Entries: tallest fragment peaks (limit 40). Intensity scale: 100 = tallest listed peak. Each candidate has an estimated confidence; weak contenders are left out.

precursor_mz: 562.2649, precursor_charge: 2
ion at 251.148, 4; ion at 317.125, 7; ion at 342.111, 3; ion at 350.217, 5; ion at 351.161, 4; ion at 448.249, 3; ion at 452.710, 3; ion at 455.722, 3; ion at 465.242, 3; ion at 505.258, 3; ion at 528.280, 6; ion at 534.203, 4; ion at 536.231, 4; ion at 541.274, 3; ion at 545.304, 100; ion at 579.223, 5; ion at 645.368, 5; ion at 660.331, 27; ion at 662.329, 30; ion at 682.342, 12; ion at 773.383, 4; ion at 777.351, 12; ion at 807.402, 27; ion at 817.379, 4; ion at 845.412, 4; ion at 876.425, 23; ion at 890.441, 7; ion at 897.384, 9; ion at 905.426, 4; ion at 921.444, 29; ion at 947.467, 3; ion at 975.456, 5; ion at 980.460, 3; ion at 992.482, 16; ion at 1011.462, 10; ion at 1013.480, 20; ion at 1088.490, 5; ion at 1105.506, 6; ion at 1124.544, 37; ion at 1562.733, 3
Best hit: MANFDPSVSR
Certainty: 0.99
Molecular formula: C47H74N14O16S | Mass error: +2.2 ppm | Backbone bonds with an ion: 6 of 9 | Protein match: Plexin domain-containing protein 2 (PLXDC2, Q6UX71) | Precursor neutral mass: 1122.515 Da
Fragment annotation: y4 at 448.249, y5 at 545.304, y6 at 660.331, y7 at 807.402, y8 at 921.444, y9 at 992.482, b3 at 317.125, b5 at 579.223, y5-NH3 at 528.280, y8-NH3^2+ at 452.710, y9-NH3 at 975.456

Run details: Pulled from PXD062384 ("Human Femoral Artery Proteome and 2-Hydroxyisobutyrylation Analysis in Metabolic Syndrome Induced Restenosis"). Species of origin: Homo sapiens. Proteins were proteolysed with trypsin. What were the spectra measured on? timsTOF Pro. The software merged each recognised isotope cluster into one peak at charge 1.